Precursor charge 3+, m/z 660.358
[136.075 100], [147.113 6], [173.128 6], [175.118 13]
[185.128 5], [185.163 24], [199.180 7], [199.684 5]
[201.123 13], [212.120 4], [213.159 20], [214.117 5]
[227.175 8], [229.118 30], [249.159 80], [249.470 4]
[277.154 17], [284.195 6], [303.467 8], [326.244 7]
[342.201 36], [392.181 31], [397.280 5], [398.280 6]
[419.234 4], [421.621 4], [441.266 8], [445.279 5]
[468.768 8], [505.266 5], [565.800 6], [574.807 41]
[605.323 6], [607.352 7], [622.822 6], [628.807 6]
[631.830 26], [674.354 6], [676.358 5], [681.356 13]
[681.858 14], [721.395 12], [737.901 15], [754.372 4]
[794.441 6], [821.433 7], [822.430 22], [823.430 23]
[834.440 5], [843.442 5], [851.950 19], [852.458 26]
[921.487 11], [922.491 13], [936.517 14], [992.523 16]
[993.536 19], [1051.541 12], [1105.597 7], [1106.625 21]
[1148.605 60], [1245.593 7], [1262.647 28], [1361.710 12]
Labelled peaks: Y immonium at 136.075, y1 at 175.118, internal IA at 185.128, internal IV-CO at 185.163, internal LI-CO at 199.180, internal LD-CO at 201.123, internal IV at 213.159, internal VN at 214.117, internal LI at 227.175, internal LD at 229.118, a2 at 249.159, b2 at 277.154, internal LIV at 326.244, internal LDL at 342.201, b3 at 392.181, internal DLIV at 441.266, y8²⁺ at 468.768, b4 at 505.266, y10-H2O²⁺ at 565.800, y10²⁺ at 574.807, y5 at 607.352, y11-H2O²⁺ at 622.822, y11²⁺ at 631.830, y12²⁺ at 681.356, y12²⁺ M+1 at 681.858, y6 at 721.395, y13²⁺ at 737.901, y14²⁺ at 794.441, y15-NH3²⁺ at 843.442, y15²⁺ at 851.950, y15²⁺ M+1 at 852.458, y8 at 936.517, y9 at 1051.541, y10 at 1148.605, y11 at 1262.647, y12 at 1361.710
Likeliest peptide: YLDLIVNPDSKNTFIAR
ID confidence: very strong, 99%
Next best: none
Mods: none
Chemical formula: C90H143N23O27
Calculated monoisotopic mass: 1978.0524 Da
Intensity explained: 75%
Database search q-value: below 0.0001
Species: Bacillus atrophaeus
Observed mass: 1978.052 Da
Residues whose order the peaks leave open: Y1-L2, S10-K11, T13-A16

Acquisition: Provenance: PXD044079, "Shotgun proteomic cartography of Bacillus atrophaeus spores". The sample originates from Bacillus atrophaeus ATCC 9372. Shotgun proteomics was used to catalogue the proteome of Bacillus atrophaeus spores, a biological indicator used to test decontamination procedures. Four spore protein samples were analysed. Conditions of this sample: strain: ATCC 9372; material: spores; extract: SDS-PAGE single band, trypsin digest. Digest: trypsin. Source instrument: Q Exactive HF.